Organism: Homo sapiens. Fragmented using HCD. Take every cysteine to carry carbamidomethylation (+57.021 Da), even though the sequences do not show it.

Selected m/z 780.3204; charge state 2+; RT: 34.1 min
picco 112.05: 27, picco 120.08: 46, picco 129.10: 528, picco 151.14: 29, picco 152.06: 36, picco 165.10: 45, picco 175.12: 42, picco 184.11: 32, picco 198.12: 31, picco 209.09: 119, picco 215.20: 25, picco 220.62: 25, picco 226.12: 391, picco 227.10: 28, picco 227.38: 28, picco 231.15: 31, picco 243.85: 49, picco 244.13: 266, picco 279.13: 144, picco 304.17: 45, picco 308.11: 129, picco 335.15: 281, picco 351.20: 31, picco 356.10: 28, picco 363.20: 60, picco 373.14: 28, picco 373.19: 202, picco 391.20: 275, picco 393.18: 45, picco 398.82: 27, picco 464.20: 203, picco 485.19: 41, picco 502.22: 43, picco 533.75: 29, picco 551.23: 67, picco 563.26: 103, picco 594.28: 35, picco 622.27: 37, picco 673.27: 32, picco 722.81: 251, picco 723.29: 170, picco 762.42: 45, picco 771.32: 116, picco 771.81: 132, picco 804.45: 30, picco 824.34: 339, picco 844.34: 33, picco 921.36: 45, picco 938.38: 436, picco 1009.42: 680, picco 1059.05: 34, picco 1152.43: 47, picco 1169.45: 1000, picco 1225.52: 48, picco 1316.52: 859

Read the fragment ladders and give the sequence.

The neutral mass is 1558.626 Da for the 2+ precursor at m/z 780.3204.

Stepping through the y ions from the C-terminus, beginning from water plus a proton (19.018):
y1 175.12: +156.10 = R
y2 335.15: +160.03 = C(+57.02)
y3 464.20: +129.05 = E
y4 563.26: +99.06 = V
y5 723.29: +160.03 = C(+57.02)
y6 824.34: +101.05 = T
y7 938.38: +114.04 = N
y8 1009.42: +71.04 = A
y9 1169.45: +160.03 = C(+57.02)
y10 1316.52: +147.07 = F
Last y ion to whole peptide (MH+): 243.11 = a gap consistent with D + K, or G + W, or R + S

The b series goes from the N-terminus, and its starting value is a proton (1.007):
b2 244.13: +243.12 = a gap consistent with D + K, or R + S
b3 391.20: +147.07 = F
b4 551.23: +160.03 = C(+57.02)
b5 622.27: +71.04 = A

Partial sequence: [243.12]FCANTCVECR.

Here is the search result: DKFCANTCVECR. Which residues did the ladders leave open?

243.12 Da is DK, whose residues add up to 243.122.
Peptide mass: 1558.633 Da (calculated).

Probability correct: 99%
Ions assigned:
- 120.08: imm F
- 175.12: y1
- 226.12: b2-H2O
- 227.10: b2-NH3
- 244.13: b2
- 308.11: internal-FC
- 335.15: y2
- 363.20: a3
- 373.19: b3-H2O
- 391.20: b3
- 464.20: y3
- 551.23: b4
- 563.26: y4
- 622.27: b5
- 722.81: y11^2+
- 723.29: y5
- 771.32: precursor-H2O^2+
- 771.81: precursor-NH3^2+
- 824.34: y6
- 921.36: y7-NH3
- 938.38: y7
- 1009.42: y8
- 1152.43: y9-NH3
- 1169.45: y9
- 1316.52: y10